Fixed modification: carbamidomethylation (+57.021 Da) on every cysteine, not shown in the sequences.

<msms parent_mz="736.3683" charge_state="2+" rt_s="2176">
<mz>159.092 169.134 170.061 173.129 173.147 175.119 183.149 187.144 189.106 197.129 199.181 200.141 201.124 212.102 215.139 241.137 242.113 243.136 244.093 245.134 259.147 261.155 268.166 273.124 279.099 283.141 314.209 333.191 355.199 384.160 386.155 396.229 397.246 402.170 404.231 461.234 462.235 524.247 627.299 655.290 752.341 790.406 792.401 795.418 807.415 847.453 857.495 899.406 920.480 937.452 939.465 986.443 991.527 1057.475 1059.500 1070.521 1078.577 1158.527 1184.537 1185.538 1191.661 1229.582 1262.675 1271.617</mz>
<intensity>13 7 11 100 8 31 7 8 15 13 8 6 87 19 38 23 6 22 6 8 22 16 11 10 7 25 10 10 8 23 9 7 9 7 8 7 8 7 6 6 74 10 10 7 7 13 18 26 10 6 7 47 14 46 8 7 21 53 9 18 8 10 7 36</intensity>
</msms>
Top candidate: TVLTASFPMSFDR
How sure: very high
Formula: C66H102N16O20S; Backbone bonds with an ion: 9 of 12; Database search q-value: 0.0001; Order not shown by the fragments: T1-V2, S10-D12
Fragment annotation: [(175.119, "y1"), (524.247, "y4"), (655.290, "y5"), (752.341, "y6"), (899.406, "y7"), (986.443, "y8"), (1057.475, "y9"), (1158.527, "y10"), (1271.617, "y11"), (201.124, "b2"), (314.209, "b3"), (273.124, "y2-NH3"), (627.299, "y11-H2O 2+"), (397.246, "b4-H2O"), (173.129, "a2"), (187.144, "LT-CO internal"), (197.129, "LT-H2O internal"), (215.139, "LT internal")]

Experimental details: Recorded for this sample: organism: Plasmodium falciparum; strain: NF54; extract: streptavidin pull-down of biotinylated proteins; method: nanoLC-MS/MS Orbitrap Exploris 480 DDA positive mode. Peptides were generated by digestion with trypsin. Frag. method: HCD.